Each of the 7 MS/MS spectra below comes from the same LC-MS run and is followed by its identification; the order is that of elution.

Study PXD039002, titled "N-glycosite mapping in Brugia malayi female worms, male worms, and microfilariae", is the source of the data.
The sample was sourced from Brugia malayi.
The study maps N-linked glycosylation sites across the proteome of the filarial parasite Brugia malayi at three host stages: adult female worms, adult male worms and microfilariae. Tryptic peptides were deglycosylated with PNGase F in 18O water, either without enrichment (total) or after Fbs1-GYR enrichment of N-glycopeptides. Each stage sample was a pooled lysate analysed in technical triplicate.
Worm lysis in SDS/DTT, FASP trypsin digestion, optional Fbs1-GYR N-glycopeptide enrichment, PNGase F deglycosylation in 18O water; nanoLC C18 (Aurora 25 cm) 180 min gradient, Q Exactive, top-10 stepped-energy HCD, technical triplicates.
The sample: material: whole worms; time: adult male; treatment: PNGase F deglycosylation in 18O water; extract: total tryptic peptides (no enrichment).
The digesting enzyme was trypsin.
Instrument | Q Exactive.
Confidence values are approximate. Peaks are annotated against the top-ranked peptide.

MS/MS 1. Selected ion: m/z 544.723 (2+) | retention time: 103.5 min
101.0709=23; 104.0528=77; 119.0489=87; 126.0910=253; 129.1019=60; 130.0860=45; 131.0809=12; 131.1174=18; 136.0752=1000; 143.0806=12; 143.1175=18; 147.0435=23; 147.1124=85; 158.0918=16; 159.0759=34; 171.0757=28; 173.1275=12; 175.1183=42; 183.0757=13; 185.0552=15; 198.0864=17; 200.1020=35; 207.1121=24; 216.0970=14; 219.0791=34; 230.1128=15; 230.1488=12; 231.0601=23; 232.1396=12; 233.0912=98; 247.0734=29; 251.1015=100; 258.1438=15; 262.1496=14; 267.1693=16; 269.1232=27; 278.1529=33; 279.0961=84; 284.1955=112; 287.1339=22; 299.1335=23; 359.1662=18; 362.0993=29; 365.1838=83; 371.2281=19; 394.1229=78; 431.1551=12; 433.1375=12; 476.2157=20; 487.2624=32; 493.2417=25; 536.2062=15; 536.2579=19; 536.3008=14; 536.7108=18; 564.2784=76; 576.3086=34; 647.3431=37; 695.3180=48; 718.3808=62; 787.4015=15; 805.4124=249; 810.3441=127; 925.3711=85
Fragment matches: 101.0709 is immonium Q | 104.0528 is immonium M | 129.1019 is y1-H2O | 130.0860 is y1-NH3 | 136.0752 is immonium Y | 147.1124 is y1 | 198.0864 is QS-H2O internal | 200.1020 is AQ internal | 216.0970 is QS internal | 219.0791 is SM internal | 231.0601 is DD internal | 247.0734 is DM internal | 251.1015 is a2 | 269.1232 is AQS-H2O internal | 278.1529 is y2 | 279.0961 is b2 | 287.1339 is AQS internal | 362.0993 is DDM internal | 365.1838 is y3 | 394.1229 is b3 | 433.1375 is DDMA internal | 476.2157 is y4-NH3 | 493.2417 is y4 | 536.2062 is p-NH3 2+ | 536.7108 is p-NH3 2+ isotope | 564.2784 is y5 | 695.3180 is y6 | 810.3441 is y7 | 925.3711 is y8
Match: YDDMAQSMK (prob. 0.99)
Matched intensity: 62%
Order not fixed by the main ion series: none

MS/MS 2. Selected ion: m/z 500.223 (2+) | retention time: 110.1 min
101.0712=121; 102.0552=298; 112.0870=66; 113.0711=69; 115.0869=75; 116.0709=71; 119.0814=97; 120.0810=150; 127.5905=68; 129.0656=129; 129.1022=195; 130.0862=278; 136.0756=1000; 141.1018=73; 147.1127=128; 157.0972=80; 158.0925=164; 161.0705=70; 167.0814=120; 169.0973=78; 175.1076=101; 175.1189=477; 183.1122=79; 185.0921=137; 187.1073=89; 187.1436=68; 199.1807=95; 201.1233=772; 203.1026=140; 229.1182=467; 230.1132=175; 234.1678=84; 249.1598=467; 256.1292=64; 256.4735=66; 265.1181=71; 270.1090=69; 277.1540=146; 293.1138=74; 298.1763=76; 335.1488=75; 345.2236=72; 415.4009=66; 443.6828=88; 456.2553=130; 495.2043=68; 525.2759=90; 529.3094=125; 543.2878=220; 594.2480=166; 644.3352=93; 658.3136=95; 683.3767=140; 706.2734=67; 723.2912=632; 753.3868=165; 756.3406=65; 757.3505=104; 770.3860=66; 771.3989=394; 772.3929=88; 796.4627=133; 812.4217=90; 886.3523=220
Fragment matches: 101.0712 is immonium Q | 102.0552 is immonium E | 112.0870 is immonium R-NH3 | 136.0756 is immonium Y | 158.0925 is y1-NH3 | 175.1189 is y1 | 249.1598 is a2 | 277.1540 is b2 | 335.1488 is y2 | 443.6828 is y6 2+ | 594.2480 is y4 | 723.2912 is y5 | 886.3523 is y6
Match: LYEMQC[Carbamidomethyl]R (prob. 0.95)
Matched intensity: 37%
Taxon: Brugia malayi
Order not fixed by the main ion series: M4-Q5

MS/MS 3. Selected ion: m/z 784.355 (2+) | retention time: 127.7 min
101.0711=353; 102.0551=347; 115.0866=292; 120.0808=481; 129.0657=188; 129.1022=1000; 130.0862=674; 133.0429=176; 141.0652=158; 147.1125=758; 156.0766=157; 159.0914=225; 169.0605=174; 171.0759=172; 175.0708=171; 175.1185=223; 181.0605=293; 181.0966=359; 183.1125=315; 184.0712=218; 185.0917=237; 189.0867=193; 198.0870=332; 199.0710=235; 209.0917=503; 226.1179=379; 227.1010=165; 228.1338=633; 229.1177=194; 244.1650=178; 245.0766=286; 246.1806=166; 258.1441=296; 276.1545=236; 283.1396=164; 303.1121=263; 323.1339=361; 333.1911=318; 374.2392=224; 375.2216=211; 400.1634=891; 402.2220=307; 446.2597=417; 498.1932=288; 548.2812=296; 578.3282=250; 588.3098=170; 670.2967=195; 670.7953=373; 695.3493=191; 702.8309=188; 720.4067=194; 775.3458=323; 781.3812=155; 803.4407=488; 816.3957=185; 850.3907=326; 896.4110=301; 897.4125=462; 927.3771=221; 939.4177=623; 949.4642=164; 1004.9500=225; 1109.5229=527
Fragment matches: 101.0711 is immonium Q | 102.0551 is a1 | 120.0808 is immonium F | 129.1022 is y1-H2O | 130.0862 is y1-NH3 | 147.1125 is y1 | 159.0914 is immonium W | 169.0605 is b2-H2O | 333.1911 is y2 | 498.1932 is b6-H2O | 548.2812 is y4 | 695.3493 is y5 | 775.3458 is p-H2O 2+ | 939.4177 is y7 | 1109.5229 is y9
Match: EGGSQGIDEFSQWK (prob. 0.90)
Matched intensity: 33%
Taxon: Brugia malayi
Order not fixed by the main ion series: E1-Q5, G6-I7, D8-E9, S11-Q12

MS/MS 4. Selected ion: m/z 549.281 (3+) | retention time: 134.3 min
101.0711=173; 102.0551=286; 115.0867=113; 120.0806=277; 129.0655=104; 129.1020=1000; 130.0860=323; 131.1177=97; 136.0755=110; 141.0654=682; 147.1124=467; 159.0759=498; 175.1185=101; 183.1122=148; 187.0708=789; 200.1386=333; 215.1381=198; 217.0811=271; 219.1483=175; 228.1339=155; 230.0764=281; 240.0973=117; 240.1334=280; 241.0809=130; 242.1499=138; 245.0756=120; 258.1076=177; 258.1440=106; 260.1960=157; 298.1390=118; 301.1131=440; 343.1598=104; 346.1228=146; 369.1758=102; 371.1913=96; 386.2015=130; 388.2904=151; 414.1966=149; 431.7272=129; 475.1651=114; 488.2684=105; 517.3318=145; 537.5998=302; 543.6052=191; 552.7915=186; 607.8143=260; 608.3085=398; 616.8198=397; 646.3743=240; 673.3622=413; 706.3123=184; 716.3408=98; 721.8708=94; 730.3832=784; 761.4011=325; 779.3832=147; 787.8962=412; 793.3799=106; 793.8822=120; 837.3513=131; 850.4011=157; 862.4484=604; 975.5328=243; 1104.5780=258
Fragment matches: 101.0711 is immonium Q | 102.0551 is immonium E | 129.1020 is y1-H2O | 130.0860 is y1-NH3 | 147.1124 is y1 | 159.0759 is a2 | 187.0708 is b2 | 200.1386 is NL-CO internal | 215.1381 is IT internal | 217.0811 is TD internal | 228.1339 is NL internal | 230.0764 is DN internal | 240.0973 is QE-H2O internal | 240.1334 is EK-H2O internal | 242.1499 is LQ internal | 245.0756 is DE internal | 258.1076 is QE internal | 258.1440 is EK internal | 260.1960 is y2 | 301.1131 is b3 | 343.1598 is DNL internal | 346.1228 is TDE internal | 371.1913 is LQE internal | 386.2015 is a4 | 388.2904 is y3 | 414.1966 is b4 | 431.7272 is y7 2+ | 475.1651 is TDEE internal | 488.2684 is y8 2+ | 517.3318 is y4 | 543.6052 is p-NH3 3+ | 552.7915 is y9 2+ | 607.8143 is y10-H2O 2+ | 608.3085 is y10-NH3 2+ | 616.8198 is y10 2+ | 646.3743 is y5 | 673.3622 is y11 2+ | 721.8708 is y12-NH3 2+ | 730.3832 is y12 2+ | 761.4011 is y6 | 779.3832 is y13-NH3 2+ | 787.8962 is y13 2+ | 862.4484 is y7 | 975.5328 is y8 | 1104.5780 is y9
Match: ADNLQEITDEEKIK (prob. 0.99)
Matched intensity: 79%
Taxon: Brugia malayi
Order not fixed by the main ion series: none

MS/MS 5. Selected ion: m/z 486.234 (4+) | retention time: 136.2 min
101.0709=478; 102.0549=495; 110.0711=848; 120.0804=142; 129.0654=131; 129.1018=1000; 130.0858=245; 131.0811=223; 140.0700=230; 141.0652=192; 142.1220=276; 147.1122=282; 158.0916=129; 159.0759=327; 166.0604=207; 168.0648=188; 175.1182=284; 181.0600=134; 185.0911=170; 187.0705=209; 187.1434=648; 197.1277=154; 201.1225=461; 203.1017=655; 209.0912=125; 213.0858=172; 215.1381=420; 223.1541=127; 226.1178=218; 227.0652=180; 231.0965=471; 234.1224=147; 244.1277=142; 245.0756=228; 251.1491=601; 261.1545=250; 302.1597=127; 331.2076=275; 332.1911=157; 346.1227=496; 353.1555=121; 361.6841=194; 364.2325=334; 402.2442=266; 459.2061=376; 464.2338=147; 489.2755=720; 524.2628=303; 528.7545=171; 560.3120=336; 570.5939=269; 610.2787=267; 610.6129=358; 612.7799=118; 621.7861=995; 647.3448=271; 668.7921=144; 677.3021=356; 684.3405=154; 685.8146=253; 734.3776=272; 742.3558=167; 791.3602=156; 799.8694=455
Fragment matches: 101.0709 is immonium Q | 102.0549 is immonium E | 110.0711 is immonium H | 129.1018 is y1-H2O | 130.0858 is y1-NH3 | 131.0811 is y2 2+ | 147.1122 is y1 | 187.1434 is a2 | 197.1277 is b2-H2O | 215.1381 is b2 | 244.1277 is y2-NH3 | 261.1545 is y2 | 332.1911 is y3 | 346.1227 is TED internal | 353.1555 is TNH internal | 459.2061 is b4 | 464.2338 is y8 2+ | 528.7545 is y9 2+ | 610.2787 is y16 3+ | 610.6129 is y16 3+ isotope | 612.7799 is y11-H2O 2+ | 621.7861 is y11 2+ | 677.3021 is y12-NH3 2+ | 684.3405 is y6 | 685.8146 is y12 2+ | 742.3558 is y13 2+ | 791.3602 is y14-NH3 2+ | 799.8694 is y14 2+
Match: ITEDLQGEEDKTNHANK (prob. 0.99)
Matched intensity: 51%
Order not fixed by the main ion series: G7-E8, D10-K11, T12-H14

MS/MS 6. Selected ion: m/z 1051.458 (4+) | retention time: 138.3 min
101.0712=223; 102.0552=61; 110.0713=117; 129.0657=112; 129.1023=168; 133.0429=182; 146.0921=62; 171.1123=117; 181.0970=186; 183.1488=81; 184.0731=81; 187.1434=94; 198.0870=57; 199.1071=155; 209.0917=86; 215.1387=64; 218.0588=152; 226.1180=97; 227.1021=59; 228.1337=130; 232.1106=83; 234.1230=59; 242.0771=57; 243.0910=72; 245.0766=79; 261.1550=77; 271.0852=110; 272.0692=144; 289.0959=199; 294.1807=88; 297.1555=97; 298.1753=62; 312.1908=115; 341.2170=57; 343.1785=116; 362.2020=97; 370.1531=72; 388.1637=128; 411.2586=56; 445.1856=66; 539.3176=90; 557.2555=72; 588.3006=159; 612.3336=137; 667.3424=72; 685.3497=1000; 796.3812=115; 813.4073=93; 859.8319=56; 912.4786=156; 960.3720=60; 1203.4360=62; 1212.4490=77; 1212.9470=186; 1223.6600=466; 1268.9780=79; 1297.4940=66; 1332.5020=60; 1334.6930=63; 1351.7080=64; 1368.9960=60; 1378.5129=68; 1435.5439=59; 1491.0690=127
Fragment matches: 101.0712 is a1 | 102.0552 is immonium E | 110.0713 is immonium H | 129.1023 is y1-H2O | 133.0429 is immonium C(cam) | 171.1123 is IG internal | 181.0970 is PT-H2O internal | 187.1434 is TI-CO internal | 199.1071 is PT internal | 209.0917 is PE-H2O internal | 215.1387 is TI internal | 218.0588 is GC[Carbamidomethyl] internal | 226.1180 is QP internal | 227.1021 is PE internal | 228.1337 is VQ internal | 245.0766 is DE internal | 261.1550 is y2 | 271.0852 is b2-H2O | 272.0692 is b2-NH3 | 289.0959 is b2 | 294.1807 is PTI-H2O internal | 298.1753 is PLS internal | 312.1908 is PTI internal | 341.2170 is IVQ internal | 343.1785 is y6 2+ | 362.2020 is y3 | 370.1531 is b3-H2O | 388.1637 is b3 | 411.2586 is PTIV internal | 445.1856 is GC[Carbamidomethyl]VQ internal | 539.3176 is PTIVQ internal | 588.3006 is y5 | 612.3336 is y11 2+ | 667.3424 is y6-H2O | 685.3497 is y6 | 796.3812 is y7-NH3 | 813.4073 is y7 | 912.4786 is y8 | 960.3720 is b16 2+ | 1203.4360 is b21-NH3 2+ | 1223.6600 is y11 | 1334.6930 is y12-NH3 | 1351.7080 is y12
Match: QC[Carbamidomethyl]VPLSFHC[Carbamidomethyl]DGTNDC[Carbamidomethyl]QDGSDEIGC[Carbamidomethyl]VQPTIVQPPETNK (prob. 0.90)
Matched intensity: 78%
Order not fixed by the main ion series: Q1-C2, P4-Q16, D17-V25, P27-I29, P33-E34, N36-K37

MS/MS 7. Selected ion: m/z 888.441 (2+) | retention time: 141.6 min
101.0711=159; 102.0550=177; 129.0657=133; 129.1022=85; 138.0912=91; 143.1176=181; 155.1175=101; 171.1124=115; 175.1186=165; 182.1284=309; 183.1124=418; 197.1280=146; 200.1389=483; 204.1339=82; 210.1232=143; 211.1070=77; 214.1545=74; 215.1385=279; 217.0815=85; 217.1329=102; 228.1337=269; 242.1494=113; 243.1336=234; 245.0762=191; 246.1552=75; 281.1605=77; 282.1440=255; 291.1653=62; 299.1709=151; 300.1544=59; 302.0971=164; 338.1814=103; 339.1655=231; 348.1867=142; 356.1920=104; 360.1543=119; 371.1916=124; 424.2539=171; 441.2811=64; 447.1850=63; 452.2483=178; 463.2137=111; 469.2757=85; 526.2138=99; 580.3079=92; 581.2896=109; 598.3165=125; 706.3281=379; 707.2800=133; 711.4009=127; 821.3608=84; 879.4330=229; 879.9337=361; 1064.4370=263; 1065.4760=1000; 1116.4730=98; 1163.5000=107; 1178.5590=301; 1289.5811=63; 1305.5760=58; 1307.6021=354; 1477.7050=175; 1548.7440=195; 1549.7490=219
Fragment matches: 101.0711 is a1 | 102.0550 is immonium E | 129.0657 is AG internal | 143.1176 is VA-CO internal | 171.1124 is VA internal | 175.1186 is y1 | 200.1389 is a2 | 210.1232 is b2-H2O | 211.1070 is b2-NH3 | 228.1337 is b2 | 242.1494 is AGI internal | 246.1552 is y2 | 281.1605 is b3-H2O | 282.1440 is b3-NH3 | 299.1709 is b3 | 300.1544 is GIE internal | 338.1814 is b4-H2O | 339.1655 is b4-NH3 | 356.1920 is b4 | 360.1543 is PFD internal | 371.1916 is AGIE internal | 441.2811 is a5 | 447.1850 is PFDS internal | 452.2483 is b5-NH3 | 469.2757 is b5 | 580.3079 is b6-H2O | 581.2896 is b6-NH3 | 598.3165 is b6 | 706.3281 is y6 | 711.4009 is b7 | 821.3608 is y7 | 879.4330 is p-H2O 2+ | 879.9337 is p-NH3 2+ | 1065.4760 is y9 | 1178.5590 is y10 | 1289.5811 is y11-H2O | 1307.6021 is y11 | 1477.7050 is y13 | 1548.7440 is y14 | 1549.7490 is y14 isotope
Match: QVAGIELPFDSC[Carbamidomethyl]NVAR (prob. 0.99)
Matched intensity: 68%
Taxon: Brugia malayi
Order not fixed by the main ion series: Q1-V2, P8-F9, S11-V14
Likely interfering peptide: EIADDLSDEQLEAAVDEIDEDGSGK/3 at m/z 888.39, with 204.1339 is y2 | 243.1336 is b2 | 291.1653 is y3 | 348.1867 is y4 | 463.2137 is y5 | 707.2800 is y7 | 1064.4370 is y10 | 1116.4730 is b10 | 1163.5000 is y11 | 1305.5760 is y13